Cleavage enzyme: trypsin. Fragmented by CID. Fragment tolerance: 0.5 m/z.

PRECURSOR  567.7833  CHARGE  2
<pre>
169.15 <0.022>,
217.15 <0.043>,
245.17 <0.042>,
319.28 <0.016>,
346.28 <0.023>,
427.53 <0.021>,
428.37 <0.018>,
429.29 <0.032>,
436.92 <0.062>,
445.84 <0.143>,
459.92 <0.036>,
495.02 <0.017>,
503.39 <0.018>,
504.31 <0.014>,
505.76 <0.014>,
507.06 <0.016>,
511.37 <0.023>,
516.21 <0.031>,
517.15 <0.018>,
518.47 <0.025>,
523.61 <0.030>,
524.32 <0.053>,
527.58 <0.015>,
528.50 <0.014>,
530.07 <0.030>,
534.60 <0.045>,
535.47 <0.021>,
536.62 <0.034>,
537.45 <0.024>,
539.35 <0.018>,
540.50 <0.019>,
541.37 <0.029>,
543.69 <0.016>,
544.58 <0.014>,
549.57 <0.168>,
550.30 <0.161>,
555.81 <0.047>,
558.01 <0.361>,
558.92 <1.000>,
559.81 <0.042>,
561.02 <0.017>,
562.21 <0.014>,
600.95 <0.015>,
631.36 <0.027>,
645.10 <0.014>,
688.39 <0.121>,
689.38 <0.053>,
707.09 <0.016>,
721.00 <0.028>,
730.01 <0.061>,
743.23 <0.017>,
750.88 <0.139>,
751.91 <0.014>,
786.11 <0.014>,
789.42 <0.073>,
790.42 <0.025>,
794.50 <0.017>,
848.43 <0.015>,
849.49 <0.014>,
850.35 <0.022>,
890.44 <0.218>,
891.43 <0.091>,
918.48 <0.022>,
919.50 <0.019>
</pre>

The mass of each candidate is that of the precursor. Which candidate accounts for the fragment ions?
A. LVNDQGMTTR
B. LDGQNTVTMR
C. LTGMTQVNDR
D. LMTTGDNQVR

The peptide is LMTTGDNQVR (D).

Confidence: 0.99
Marked peaks: {"precursor-H2O²⁺": 558.92, "y8": 890.44, "y8²⁺": 445.84, "y6": 688.39, "y8+i": 891.43, "y7": 789.42, "y6+i": 689.38, "a2": 217.15, "b2": 245.17, "b4-H2O": 429.29, "y4": 516.21, "y5": 631.36, "y7+i": 790.42, "b3": 346.28, "y9²⁺": 511.37}